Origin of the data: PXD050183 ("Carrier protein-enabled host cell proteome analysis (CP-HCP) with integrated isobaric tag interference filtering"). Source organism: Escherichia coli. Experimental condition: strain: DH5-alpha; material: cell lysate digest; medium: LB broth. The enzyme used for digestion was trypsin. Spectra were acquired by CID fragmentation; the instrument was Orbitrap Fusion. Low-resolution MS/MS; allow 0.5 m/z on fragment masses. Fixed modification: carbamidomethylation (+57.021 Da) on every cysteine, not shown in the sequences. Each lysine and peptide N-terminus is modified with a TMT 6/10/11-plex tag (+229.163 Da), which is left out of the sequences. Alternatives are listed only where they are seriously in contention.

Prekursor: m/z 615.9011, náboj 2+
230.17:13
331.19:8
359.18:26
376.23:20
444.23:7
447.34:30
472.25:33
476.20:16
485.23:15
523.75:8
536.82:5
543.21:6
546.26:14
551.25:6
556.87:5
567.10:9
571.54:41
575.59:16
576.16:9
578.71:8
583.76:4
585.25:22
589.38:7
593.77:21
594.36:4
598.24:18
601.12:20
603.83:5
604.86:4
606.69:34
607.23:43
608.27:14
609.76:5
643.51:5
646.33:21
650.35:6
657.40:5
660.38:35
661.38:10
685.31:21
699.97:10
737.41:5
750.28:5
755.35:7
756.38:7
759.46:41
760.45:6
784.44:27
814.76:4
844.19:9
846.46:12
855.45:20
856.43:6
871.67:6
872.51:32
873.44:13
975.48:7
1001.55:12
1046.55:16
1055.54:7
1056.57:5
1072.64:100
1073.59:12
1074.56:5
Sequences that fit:
  ELVNVAK [99%]
Mods: only the fixed ones
Elemental formula: C50[13C]8H101N11[15N]2O15
Backbone bonds with an ion: 6 of 6
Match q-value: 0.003
From protein: Trigger factor (tig, P0A851)
Location: 31-37
Precursor neutral mass: 1229.788 Da
What each peak is:
| m/z | ion |
|---|---|
| 331.19 | a1 |
| 359.18 | b1 |
| 376.23 | y1 |
| 444.23 | a2 |
| 447.34 | y2 |
| 472.25 | b2 |
| 546.26 | y3 |
| 607.23 | p-H2O(2+) |
| 657.40 | a4 |
| 660.38 | y4 |
| 661.38 | y4 13C |
| 685.31 | b4 |
| 759.46 | y5 |
| 760.45 | y5 13C |
| 784.44 | b5 |
| 855.45 | b6 |
| 856.43 | b6 13C |
| 872.51 | y6 |
| 873.44 | y6 13C |